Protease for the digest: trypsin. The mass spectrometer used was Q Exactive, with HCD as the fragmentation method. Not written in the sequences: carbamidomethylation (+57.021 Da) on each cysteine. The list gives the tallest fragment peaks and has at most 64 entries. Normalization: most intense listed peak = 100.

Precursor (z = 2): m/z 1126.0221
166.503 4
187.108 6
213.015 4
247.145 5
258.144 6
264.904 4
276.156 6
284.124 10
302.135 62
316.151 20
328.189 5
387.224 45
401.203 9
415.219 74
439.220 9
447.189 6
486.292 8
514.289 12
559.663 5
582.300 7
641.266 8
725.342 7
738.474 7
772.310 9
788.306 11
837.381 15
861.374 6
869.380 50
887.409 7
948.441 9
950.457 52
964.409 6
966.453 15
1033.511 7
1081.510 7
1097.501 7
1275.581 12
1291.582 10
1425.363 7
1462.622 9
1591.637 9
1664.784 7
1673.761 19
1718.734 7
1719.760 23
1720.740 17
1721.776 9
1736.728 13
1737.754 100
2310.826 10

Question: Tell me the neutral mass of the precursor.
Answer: That works out to 2250.030 Da: (m/z − 1.00728) × 2.

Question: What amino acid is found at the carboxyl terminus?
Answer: Lysine [K].

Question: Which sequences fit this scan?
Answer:
1) VSDLVPYADGHM(+15.99)PQGSAAYEK	99%

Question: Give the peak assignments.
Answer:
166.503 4 ?
187.108 6 b2
213.015 4 ?
247.145 5 ?
258.144 6 y2-H2O
264.904 4 ?
276.156 6 y2
284.124 10 b3-H2O
302.135 62 b3
316.151 20 int SDL
328.189 5 int DLV
387.224 45 a4
401.203 9 ?
415.219 74 b4
439.220 9 y3
447.189 6 int PYAD
486.292 8 a5
514.289 12 b5
559.663 5 ?
582.300 7 ?
641.266 8 int PYADGH
725.342 7 y7
738.474 7 ?
772.310 9 ?
788.306 11 ?
837.381 15 y16-CH4SO^2
861.374 6 ?
869.380 50 y16^2
887.409 7 ?
948.441 9 ?
950.457 52 y9
964.409 6 ?
966.453 15 y18-H2O^2
1033.511 7 ?
1081.510 7 ?
1097.501 7 y10
1275.581 12 ?
1291.582 10 y12
1425.363 7 ?
1462.622 9 ?
1591.637 9 ?
1664.784 7 ?
1673.761 19 y16-CH4SO
1718.734 7 ?
1719.760 23 y16-H2O
1720.740 17 y16-NH3
1721.776 9 ?
1736.728 13 ?
1737.754 100 y16
2310.826 10 ?